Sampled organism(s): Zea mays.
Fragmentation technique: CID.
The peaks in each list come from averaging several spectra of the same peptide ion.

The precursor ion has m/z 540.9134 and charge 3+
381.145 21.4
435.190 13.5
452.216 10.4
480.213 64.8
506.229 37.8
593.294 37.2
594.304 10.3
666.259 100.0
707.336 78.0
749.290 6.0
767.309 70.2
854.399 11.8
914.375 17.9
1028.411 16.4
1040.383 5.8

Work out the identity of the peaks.
435.190 -> y3, 506.229 -> y4, 666.259 -> y5, 767.309 -> y6, 914.375 -> y7, 1028.411 -> y8, 381.145 -> b4, 480.213 -> b5, 593.294 -> b6, 707.336 -> b7, 854.399 -> b8, 749.290 -> y6-H2O, 452.216 -> a5, 594.304 -> b6 isotope

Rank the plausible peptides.
HDGAVLNFTC(cam)AEMR
Match probability: 99%

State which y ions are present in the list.
y3, y4, y5, y6, y7 and y8.

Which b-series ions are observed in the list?
b4, b5, b6, b7 and b8.